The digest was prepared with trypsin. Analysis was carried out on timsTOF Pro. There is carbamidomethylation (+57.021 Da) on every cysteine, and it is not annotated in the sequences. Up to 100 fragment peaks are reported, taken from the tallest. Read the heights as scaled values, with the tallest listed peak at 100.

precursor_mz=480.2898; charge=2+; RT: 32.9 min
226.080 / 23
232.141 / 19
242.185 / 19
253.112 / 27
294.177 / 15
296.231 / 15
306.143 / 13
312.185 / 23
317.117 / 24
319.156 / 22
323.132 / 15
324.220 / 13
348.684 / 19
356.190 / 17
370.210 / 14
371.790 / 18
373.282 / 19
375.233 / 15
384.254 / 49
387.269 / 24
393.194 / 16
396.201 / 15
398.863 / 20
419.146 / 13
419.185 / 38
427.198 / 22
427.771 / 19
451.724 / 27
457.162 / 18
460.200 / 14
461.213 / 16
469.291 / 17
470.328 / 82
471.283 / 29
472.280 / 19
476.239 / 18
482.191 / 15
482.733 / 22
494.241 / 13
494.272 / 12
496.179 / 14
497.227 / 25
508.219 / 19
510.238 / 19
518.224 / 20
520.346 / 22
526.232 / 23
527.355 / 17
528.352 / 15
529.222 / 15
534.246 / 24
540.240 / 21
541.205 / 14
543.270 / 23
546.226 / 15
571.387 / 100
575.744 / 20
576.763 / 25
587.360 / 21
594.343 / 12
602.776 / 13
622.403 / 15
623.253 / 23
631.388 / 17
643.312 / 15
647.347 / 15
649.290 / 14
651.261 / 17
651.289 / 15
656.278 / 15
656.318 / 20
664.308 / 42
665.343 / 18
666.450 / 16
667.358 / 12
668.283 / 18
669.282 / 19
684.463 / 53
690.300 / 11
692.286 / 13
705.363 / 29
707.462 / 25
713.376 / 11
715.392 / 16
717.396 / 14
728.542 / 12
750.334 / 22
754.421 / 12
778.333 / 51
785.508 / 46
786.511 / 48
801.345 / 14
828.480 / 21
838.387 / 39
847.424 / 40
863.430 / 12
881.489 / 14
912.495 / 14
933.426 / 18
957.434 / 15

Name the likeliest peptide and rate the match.
SSTLTPLLK
P(correct): 0.99

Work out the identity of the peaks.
{"y3+": 373.282, "y4+": 470.328, "y5+": 571.387, "y6+": 684.463, "y7+": 785.508, "y2-H2O+": 242.185, "y6-H2O+": 666.450, "y7-H2O++": 384.254, "y8-H2O++": 427.771, "prec-H2O++": 471.283}

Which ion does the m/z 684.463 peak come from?
m/z 684.463 is assigned as y6+, that is, the last 6 residues (LTPLLK), charge 1+.

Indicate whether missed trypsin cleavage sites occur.
No.

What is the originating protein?
MarR-family transcriptional regulator (CCNA_00962, A0A0H3C6T1), residues 75 to 83.